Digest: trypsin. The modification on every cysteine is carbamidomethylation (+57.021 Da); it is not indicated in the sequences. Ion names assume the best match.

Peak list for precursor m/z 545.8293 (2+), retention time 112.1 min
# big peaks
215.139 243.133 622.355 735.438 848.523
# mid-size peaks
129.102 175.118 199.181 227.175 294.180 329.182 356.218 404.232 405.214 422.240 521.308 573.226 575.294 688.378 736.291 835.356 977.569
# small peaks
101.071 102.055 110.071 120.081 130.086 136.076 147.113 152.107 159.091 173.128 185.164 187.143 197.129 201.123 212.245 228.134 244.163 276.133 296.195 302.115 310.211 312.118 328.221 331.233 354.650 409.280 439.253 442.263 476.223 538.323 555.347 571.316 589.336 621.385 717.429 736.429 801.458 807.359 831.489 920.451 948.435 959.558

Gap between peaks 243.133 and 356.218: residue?
Taking the difference yields 113.085, in agreement with leucine or isoleucine (L/I), residue mass 113.084.

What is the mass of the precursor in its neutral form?
The neutral mass is 1089.644 Da, from (m/z − 1.00728) × 2.

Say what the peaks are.
101.071 Imm-Q, 102.055 Imm-E, 120.081 Imm-F, 129.102 y1-H2O, 130.086 y1-NH3, 147.113 y1, 173.128 int TV-CO, 199.181 int IL-CO, 201.123 int TV, 215.139 a2, 227.175 int IL, 228.134 int VQ, 243.133 b2, 276.133 int QF, 294.180 y2, 328.221 a3, 329.182 int TVQ, 356.218 b3, 404.232 y3-H2O, 405.214 y3-NH3, 422.240 y3, 442.263 int LTVQ, 521.308 y4, 622.355 y5, 717.429 y6-H2O, 735.438 y6, 831.489 y7-NH3, 848.523 y7, 959.558 y8-H2O, 977.569 y8

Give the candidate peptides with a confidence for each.
LEILTVQFK - 99%

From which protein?
Beta-1,3-galactosyl-O-glycosyl-glycoprotein beta-1,6-N-acetylglucosaminyltransferase (Gcnt1, Q09324), residues 75 to 83.